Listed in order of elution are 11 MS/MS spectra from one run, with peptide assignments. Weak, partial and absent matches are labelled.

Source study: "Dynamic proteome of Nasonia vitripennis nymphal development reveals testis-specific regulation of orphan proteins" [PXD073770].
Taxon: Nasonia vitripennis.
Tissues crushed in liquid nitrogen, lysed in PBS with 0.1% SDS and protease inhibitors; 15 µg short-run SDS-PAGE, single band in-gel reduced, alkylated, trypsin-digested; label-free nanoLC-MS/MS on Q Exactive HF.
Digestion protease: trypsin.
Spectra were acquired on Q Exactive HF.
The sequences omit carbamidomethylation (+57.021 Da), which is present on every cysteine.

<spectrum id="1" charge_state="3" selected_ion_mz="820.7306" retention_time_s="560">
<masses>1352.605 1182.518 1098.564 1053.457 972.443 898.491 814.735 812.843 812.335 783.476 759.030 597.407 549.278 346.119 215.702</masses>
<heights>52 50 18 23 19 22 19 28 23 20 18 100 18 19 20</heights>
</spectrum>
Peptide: no reliable match
Observed mass: 2459.170 Da

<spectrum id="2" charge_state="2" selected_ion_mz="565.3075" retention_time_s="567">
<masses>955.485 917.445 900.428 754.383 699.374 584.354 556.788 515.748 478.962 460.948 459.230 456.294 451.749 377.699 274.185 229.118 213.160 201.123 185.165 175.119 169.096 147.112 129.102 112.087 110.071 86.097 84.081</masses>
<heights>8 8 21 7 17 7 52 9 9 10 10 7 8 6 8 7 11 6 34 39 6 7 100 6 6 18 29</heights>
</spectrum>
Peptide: unassigned
Observed mass: 1128.600 Da

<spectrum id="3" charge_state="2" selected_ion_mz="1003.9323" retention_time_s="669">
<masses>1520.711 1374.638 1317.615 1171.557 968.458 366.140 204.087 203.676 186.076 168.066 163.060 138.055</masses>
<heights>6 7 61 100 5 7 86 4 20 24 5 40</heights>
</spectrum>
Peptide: CSPQCWQGRCFGPNPR
Confidence: 60%
Observed mass: 2005.850 Da
Explained peaks:
1374.638: y11
1171.557: y10-NH3

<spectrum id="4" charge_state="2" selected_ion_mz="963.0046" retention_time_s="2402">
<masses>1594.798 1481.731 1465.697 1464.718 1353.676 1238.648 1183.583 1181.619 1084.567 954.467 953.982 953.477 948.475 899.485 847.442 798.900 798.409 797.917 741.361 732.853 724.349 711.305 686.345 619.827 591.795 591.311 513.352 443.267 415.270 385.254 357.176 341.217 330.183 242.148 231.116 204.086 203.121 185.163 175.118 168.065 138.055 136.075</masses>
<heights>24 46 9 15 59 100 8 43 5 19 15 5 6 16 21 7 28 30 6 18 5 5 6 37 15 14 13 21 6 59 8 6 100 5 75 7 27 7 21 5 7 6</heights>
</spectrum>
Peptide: not identified
Observed mass: 1923.995 Da

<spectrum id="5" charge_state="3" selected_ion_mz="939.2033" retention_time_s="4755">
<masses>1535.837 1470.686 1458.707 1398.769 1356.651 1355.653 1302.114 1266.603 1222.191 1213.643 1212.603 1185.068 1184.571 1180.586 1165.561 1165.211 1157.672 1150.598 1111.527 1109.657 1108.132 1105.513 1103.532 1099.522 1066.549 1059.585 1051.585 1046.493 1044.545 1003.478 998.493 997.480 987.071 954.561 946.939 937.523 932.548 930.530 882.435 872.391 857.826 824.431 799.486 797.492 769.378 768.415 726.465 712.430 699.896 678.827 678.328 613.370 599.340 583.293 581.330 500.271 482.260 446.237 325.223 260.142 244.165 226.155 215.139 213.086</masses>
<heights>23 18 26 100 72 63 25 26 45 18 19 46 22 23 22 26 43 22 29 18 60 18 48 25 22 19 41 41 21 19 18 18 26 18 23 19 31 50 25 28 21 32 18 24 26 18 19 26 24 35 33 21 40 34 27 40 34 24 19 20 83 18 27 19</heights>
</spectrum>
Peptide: unidentified
Observed mass: 2814.588 Da

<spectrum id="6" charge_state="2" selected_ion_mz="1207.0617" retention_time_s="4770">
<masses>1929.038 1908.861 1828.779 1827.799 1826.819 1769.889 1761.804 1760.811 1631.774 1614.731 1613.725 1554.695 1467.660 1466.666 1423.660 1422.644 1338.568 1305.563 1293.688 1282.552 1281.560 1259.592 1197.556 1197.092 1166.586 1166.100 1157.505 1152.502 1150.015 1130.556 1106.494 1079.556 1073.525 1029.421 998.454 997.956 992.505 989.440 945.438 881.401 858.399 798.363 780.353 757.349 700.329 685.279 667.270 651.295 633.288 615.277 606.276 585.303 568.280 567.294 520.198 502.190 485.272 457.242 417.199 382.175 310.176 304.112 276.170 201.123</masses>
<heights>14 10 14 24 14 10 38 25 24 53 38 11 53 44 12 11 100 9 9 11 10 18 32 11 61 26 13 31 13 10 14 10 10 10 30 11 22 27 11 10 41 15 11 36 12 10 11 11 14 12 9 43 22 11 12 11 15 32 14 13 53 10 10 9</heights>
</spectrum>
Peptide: none found
Observed mass: 2412.109 Da
A peptide near this m/z would explain some peaks: LSTDSFFFKGEYMTGDQFYK/2 at m/z 1206.05, with b2 201.123, y2 310.176, b4 417.199, y3 457.242, y4 585.303, b6 651.295, y5 700.329, y6 757.349, b7 798.363, y7 858.399, b8 945.438, y8 989.440, b9 1073.525, b10 1130.556, y9 1152.502, b11 1259.592, y11 1338.568, y12 1466.666, y13 1613.725

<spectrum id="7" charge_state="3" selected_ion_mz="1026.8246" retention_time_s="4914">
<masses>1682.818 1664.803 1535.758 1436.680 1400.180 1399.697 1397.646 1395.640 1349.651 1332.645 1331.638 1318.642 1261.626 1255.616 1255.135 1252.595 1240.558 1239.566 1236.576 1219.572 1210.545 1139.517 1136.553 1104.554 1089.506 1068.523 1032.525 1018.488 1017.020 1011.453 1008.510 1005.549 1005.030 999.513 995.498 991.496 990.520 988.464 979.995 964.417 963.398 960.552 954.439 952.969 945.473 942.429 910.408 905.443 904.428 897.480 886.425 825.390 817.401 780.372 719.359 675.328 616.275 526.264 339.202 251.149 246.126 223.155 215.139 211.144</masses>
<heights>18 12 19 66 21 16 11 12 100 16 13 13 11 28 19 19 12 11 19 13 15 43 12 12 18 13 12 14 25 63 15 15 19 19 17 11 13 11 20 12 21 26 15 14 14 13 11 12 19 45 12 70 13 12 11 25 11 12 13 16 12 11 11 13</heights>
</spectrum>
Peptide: unassigned
Observed mass: 3077.452 Da
A peptide near this m/z would explain some peaks: GKPEGM[+15.9949]PFQM[+15.9949]FIFVSPIQGEPMAYTSR/3 at m/z 1026.49, with y4 526.264, b6 616.275, y7 825.390, y8 954.439, y9 1011.453, y10 1139.517, y11 1252.595, y12 1349.651, b12 1395.640, y13 1436.680, y14 1535.758, y15 1682.818

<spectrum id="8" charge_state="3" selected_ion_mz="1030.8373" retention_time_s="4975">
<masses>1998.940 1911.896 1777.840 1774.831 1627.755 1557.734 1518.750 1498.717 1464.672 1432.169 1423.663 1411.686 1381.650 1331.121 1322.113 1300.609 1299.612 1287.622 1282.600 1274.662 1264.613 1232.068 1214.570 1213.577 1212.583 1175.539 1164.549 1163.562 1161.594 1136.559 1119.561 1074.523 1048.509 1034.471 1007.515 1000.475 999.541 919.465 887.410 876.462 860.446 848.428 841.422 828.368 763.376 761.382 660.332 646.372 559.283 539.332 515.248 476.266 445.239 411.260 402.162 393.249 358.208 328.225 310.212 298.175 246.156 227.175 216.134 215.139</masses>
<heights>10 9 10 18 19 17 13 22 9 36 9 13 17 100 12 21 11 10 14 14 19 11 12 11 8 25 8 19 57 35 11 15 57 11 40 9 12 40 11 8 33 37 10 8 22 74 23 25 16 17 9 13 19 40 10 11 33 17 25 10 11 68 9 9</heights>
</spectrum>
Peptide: no reliable match
Observed mass: 3089.490 Da
A peptide near this m/z would explain some peaks: IISKIENQQGMTNLDEIIEASDGIMVAR/3 at m/z 1030.19, with b2 227.175, y2 246.156, y4 476.266, y6 646.372, y8 848.428, y9 919.465, y10 1048.509, y11 1161.594, y14 1518.750

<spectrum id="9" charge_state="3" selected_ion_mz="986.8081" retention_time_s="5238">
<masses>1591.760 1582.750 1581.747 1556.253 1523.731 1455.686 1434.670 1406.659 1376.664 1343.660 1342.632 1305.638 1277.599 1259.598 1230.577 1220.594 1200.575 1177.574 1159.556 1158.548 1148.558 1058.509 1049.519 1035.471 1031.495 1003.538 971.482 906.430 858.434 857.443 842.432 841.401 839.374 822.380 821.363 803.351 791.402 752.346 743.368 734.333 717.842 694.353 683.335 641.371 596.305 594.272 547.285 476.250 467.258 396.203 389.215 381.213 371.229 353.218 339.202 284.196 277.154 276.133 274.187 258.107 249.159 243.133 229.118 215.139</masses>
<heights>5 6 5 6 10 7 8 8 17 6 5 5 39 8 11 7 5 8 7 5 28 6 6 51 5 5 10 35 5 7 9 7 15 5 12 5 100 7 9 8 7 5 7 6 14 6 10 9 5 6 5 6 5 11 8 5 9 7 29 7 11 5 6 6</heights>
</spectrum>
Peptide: no peptide assigned
Observed mass: 2957.402 Da

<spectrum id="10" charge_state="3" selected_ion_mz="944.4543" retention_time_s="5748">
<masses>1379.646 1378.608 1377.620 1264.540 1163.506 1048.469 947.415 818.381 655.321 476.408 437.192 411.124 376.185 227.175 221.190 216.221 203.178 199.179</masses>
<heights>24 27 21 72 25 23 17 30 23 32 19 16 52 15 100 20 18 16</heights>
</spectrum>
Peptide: unknown
Observed mass: 2830.341 Da
A peptide near this m/z would explain some peaks: IFDLLMYVDQNVLTDTEYFEFGR/3 at m/z 943.45, with b3 376.185, y5 655.321, y6 818.381, y8 1048.469, y9 1163.506, y10 1264.540

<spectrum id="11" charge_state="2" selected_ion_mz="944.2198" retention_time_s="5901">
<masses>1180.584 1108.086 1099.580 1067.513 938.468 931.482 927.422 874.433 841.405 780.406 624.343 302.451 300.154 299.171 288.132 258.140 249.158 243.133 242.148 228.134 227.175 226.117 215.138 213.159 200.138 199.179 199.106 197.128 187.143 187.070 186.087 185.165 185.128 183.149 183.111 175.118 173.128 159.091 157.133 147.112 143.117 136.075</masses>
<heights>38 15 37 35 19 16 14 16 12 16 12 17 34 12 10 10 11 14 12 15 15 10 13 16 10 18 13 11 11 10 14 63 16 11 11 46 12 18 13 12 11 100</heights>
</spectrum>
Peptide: no peptide assigned
Observed mass: 1886.425 Da